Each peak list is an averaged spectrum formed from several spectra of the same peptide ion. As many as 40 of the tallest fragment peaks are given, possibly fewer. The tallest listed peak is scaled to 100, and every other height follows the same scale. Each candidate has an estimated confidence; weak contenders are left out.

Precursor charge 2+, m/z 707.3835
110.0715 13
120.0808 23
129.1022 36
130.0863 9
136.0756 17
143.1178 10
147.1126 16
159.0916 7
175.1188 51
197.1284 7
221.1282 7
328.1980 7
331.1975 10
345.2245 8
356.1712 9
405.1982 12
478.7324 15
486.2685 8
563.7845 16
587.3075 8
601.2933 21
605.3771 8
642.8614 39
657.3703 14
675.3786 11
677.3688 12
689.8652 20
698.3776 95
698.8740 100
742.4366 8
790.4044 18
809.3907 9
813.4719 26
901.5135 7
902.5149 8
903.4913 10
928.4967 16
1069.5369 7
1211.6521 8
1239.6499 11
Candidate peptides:
1. ESIRDAHFIGLR - firm
Calculated monoisotopic mass: 1412.7524 Da | Intensity explained: 69% | Protein match: D-3-phosphoglycerate dehydrogenase (serA, P0A9T0) | Species: Escherichia coli | Residues whose order the peaks leave open: S2-R4
Ion assignments: 698.8740 [precursor-NH3 2+], 698.3776 [precursor-H2O 2+], 175.1188 [y(1)], 642.8614 [y(11) 2+], 813.4719 [y(7)], 120.0808 [Imm-F], 601.2933 [b(5)], 928.4967 [y(8)], 563.7845 [b(10) 2+], 478.7324 [b(8) 2+], 110.0715 [Imm-H], 405.1982 [b(7) 2+], 1239.6499 [b(11)], 356.1712 [int AHF], 809.3907 [b(7)], 1211.6521 [a(11)], 742.4366 [y(6)], 345.2245 [y(3)], 605.3771 [y(5)], 486.2685 [b(4)], 328.1980 [y(3)-NH3], 1069.5369 [b(9)]

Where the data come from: Biological source: Escherichia coli. For these spectra the fragmentation method was HCD.